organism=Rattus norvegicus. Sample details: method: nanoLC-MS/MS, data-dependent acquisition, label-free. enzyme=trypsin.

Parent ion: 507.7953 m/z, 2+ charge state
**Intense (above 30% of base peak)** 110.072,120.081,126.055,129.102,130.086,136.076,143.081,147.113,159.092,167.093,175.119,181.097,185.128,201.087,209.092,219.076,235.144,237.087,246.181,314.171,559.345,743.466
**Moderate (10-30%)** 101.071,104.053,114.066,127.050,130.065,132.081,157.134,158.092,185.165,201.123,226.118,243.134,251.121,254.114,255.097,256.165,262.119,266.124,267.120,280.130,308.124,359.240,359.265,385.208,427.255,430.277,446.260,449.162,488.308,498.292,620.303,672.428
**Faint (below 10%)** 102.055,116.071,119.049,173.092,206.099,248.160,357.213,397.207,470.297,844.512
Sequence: (ac)-QTALAELVK 85%
Modified residues: acetylation on the N-terminus | Molecular formula: C45H79N11O15 | Precursor mass error: +0.3 ppm | Matched intensity: 36% | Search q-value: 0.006 | Source protein: Albumin (Alb, P02770) | Location: 550-558 | Organism: Rattus norvegicus | Stretches of unproven order: none
Matched peaks: y1 = 147.113, y2 = 246.181, y3 = 359.265, y4 = 488.308, y5 = 559.345, y6 = 672.428, y7 = 743.466, y8 = 844.512, y1-H2O = 129.102, y1-NH3 = 130.086, y4-H2O = 470.297, b2-H2O = 254.114, b2-NH3 = 255.097, a1 = 143.081, internal ALA = 256.165, internal LAE = 314.171, internal TALA = 357.213, internal ALAE = 385.208, internal LAEL = 427.255, imm. Q = 101.071, imm. E = 102.055